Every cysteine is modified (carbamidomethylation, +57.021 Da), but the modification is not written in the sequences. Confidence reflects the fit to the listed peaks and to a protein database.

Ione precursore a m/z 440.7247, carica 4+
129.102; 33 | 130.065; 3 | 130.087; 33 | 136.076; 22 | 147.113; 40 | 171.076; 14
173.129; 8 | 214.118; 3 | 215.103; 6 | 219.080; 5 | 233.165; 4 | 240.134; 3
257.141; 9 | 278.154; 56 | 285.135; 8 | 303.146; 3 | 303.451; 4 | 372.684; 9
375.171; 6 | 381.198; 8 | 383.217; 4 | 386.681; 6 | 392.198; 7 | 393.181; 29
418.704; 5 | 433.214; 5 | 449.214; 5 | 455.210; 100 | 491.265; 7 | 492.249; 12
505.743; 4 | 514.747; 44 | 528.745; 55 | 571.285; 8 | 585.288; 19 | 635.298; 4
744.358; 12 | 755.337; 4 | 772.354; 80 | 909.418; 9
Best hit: YREWHHFLVVN[Deamidated]MK, 95%
Modified residues: deamidation on N11
Formula: C83H118N22O19S
Monoisotopic mass: 1758.8664 Da
Precursor mass error: +1.9 ppm
Matched intensity: 79%
Cleavages seen: 10 of 12
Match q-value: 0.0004
Species: Felis catus
Neutral mass: 1758.870 Da
Residues whose order the peaks leave open: Y1-E3
Fragment assignments:
129.102; 33 <y1-H2O> | 130.065; 3 <unassigned> | 130.087; 33 <y1-NH3> | 136.076; 22 <immonium Y> | 147.113; 40 <y1> | 171.076; 14 <unassigned>
173.129; 8 <unassigned> | 214.118; 3 <unassigned> | 215.103; 6 <int VN[Deamidated]> | 219.080; 5 <unassigned> | 233.165; 4 <unassigned> | 240.134; 3 <unassigned>
257.141; 9 <int HF-CO> | 278.154; 56 <y2> | 285.135; 8 <int HF> | 303.146; 3 <b2-NH3> | 303.451; 4 <unassigned> | 372.684; 9 <unassigned>
375.171; 6 <y3-H2O> | 381.198; 8 <unassigned> | 383.217; 4 <unassigned> | 386.681; 6 <b5^2> | 392.198; 7 <unassigned> | 393.181; 29 <y3>
418.704; 5 <unassigned> | 433.214; 5 <unassigned> | 449.214; 5 <b3> | 455.210; 100 <b6^2> | 491.265; 7 <unassigned> | 492.249; 12 <y4>
505.743; 4 <unassigned> | 514.747; 44 <unassigned> | 528.745; 55 <b7^2> | 571.285; 8 <unassigned> | 585.288; 19 <b8^2> | 635.298; 4 <b4>
744.358; 12 <a5> | 755.337; 4 <unassigned> | 772.354; 80 <b5> | 909.418; 9 <b6>

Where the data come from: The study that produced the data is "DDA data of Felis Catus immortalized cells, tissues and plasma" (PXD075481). Sample species: Felis catus. Resource study building a PeptideAtlas of the domestic cat proteome from immortalized feline cell lines, several tissues and serum using DDA proteomics. Tissues come from a single healthy cat, acquired as technical replicate runs; the aim is identification coverage, not comparison between groups. Sample details: material: brain tissue; health: healthy. The peptides come from proteins digested with trypsin. Fragmentation by HCD; spectra measured on Q Exactive HF.